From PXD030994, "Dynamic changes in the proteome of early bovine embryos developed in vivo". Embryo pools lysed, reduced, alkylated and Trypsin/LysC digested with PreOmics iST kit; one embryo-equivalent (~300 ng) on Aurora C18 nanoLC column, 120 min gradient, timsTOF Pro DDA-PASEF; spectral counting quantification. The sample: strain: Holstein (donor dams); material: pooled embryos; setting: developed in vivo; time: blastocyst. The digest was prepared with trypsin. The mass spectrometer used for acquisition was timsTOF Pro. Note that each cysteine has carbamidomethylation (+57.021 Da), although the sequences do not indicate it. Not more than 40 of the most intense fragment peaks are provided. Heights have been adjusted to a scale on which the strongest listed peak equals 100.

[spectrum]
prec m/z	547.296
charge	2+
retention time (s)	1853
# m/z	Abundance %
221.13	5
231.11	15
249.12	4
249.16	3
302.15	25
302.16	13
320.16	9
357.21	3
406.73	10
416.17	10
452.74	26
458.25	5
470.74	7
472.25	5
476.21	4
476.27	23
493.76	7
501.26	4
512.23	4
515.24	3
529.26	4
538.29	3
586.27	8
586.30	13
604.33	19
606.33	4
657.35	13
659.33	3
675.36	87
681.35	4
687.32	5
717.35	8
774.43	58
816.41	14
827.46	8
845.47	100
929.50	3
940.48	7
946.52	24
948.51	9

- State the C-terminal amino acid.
  Lysine, symbol K.

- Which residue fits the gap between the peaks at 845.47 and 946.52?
  A residue mass of 101.05, that of threonine (T), matches the observed gap of 101.05.

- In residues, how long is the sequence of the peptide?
  Its length is 10 residues.

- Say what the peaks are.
  y4 476.27
y5 +Q 604.33
y6 +A 675.36
y7 +V 774.43
y8 +A 845.47
y9 +T 946.52
b2 +FT 249.12
b3 +A 320.16
y3-H2O 357.21
y4-H2O 458.25
y6-H2O 657.35
y8-H2O 827.46
y9-NH3 929.50
b2-H2O 231.11
b3-H2O 302.15
b5-H2O 472.25
a2 221.13
precursor-H2O^2 538.29
int. AQTD 416.17

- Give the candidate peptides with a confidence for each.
  1) FTAVAQTDLK, probability 0.99

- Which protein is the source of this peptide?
  Glia-derived nexin (SERPINE2, A0AAA9S3N0), residues 320 to 329; it is shared, with other genes numbering 1.

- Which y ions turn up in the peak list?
  y4, y5, y6, y7, y8 and y9.